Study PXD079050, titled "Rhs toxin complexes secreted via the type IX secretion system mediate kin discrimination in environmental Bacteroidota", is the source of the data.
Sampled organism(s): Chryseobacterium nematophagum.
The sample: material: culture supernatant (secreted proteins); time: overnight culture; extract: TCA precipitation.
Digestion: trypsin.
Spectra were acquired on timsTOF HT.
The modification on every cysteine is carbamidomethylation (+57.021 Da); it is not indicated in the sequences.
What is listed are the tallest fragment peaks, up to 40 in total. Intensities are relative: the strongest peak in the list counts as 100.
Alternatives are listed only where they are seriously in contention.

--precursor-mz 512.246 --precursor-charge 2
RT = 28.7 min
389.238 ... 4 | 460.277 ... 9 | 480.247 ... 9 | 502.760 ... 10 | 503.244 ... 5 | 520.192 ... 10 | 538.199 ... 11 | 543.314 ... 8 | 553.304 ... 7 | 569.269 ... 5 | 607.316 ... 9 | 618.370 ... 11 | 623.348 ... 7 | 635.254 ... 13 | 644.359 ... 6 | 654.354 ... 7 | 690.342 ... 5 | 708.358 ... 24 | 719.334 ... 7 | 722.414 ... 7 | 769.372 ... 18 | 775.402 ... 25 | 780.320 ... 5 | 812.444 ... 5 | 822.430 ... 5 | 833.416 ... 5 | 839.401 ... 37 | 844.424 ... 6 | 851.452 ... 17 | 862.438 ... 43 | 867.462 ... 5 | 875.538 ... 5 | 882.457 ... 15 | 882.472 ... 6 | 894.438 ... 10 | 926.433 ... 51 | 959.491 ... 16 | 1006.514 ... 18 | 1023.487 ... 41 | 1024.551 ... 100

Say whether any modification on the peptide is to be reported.
Affirmative: oxidation on M5.

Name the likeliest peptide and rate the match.
PSMTM(ox)ALEK
Chance of being right: 0.99

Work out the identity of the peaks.
389.238 y3; 460.277 y4; 607.316 y5; 708.358 y6; 839.401 y7; 926.433 y8; 635.254 b6; 543.314 y5-CH4SO; 644.359 y6-CH4SO; 775.402 y7-CH4SO; 862.438 y8-CH4SO; 480.247 parent-CH4SO 2+; 503.244 parent-H2O 2+; 1023.487 parent